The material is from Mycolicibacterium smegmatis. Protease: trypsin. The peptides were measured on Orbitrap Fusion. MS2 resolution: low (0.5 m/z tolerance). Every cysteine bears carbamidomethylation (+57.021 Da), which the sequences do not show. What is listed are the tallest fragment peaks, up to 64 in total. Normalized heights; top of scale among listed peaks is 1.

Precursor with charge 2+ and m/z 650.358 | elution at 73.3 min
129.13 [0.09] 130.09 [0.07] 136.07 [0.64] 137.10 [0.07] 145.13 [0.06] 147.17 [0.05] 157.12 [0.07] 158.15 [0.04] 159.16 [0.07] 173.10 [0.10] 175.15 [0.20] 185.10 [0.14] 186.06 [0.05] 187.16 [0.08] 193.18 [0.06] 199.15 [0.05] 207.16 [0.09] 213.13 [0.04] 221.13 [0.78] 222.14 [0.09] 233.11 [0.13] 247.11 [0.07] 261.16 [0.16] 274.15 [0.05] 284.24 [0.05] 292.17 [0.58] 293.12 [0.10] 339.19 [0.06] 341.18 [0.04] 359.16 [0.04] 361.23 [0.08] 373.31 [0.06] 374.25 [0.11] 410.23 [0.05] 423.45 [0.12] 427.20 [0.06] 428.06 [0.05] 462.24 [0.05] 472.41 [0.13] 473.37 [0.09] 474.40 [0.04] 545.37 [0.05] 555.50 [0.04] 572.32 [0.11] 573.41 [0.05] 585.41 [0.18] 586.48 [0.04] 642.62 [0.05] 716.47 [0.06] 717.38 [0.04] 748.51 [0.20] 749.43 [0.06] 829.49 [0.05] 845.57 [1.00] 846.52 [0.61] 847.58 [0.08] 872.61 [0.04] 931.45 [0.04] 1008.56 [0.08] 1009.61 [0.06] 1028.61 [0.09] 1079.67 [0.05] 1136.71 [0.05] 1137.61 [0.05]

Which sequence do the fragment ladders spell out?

For precursor m/z 650.358 and charge 2+: neutral mass 1298.701 Da.

y ladder (C-terminus first), start = water + proton (19.018):
y1 175.15: +156.13 = R
y3 373.31: +198.16 = a gap, perhaps P + T, or V + V
y4 472.41: +99.10 = V
y5 585.41: +113.00 = L/I
y6 748.51: +163.10 = Y
y7 845.57: +97.06 = P
y9 1079.67: +234.10 = a gap, perhaps A + Y, or F + S, or H + P, or M(+15.99) + S
y10 1136.71: +57.04 = G
Remainder from the last y ion to MH+: 163.00 = Y

With a proton (1.007) as the starting point, the b ladder from the N-terminus reads:
b2 221.13: +220.12 = a gap, perhaps G + Y
b3 292.17: +71.04 = A

Given the precursor mass, the b ion at 292.17 and the y ion at 845.57 break bonds that are 162.98 apart: Y

Together the steps give YGAYPYLV[198.16]R, with each open stretch written as its mass. Leu and Ile weigh the same, so both are written L.

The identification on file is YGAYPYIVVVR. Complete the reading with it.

The gap of 198.16 is VV, calculated 198.137.
The whole peptide comes to 1298.702 Da, against 1298.701 measured.

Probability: 0.99
Matched peaks:
y1	175.15
y3	373.31
y4	472.41
y5	585.41
y6	748.51
y7	845.57
y7^2+	423.45
y9	1079.67
y10	1136.71
b2	221.13
b3	292.17
y1-H2O	157.12
a2	193.18
a4	427.20
y8 or b9-H2O	1008.56
y5 isotope	586.48
y6 isotope	749.43
y7 isotope	846.52